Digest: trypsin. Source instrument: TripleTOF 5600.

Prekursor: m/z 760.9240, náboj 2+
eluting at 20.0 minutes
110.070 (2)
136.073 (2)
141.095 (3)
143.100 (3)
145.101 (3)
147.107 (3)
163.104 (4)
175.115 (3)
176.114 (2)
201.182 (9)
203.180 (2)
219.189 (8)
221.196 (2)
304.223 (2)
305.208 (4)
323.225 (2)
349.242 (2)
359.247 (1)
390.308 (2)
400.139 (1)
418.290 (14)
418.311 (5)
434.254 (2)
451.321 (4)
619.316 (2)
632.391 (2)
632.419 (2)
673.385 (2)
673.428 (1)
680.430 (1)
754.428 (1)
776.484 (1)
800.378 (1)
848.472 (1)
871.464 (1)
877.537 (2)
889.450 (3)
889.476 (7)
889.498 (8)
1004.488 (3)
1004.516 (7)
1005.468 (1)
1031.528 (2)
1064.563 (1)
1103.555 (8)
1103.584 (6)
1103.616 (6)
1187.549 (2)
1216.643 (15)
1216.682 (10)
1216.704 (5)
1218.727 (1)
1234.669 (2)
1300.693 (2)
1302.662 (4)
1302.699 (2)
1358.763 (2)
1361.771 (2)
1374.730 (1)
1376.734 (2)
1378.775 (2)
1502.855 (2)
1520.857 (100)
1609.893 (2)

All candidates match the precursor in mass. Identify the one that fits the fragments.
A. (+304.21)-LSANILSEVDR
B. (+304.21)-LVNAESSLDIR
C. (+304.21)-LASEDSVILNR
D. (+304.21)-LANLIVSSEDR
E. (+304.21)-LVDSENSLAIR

The answer is E. The b and y ion matches total 2 for A, 3 for B, 2 for C, 2 for D and 7 for E.

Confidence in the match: 98%
Identified fragments: 359.25 y(3), 390.31 a(1), 418.29 b(1), 632.39 b(3), 848.47 b(5), 871.46 y(8)-H2O, 889.48 y(8), 1004.49 y(9), 1031.53 b(7)-H2O, 1103.56 y(10), 1216.64 b(9)-NH3, 1520.86 precursor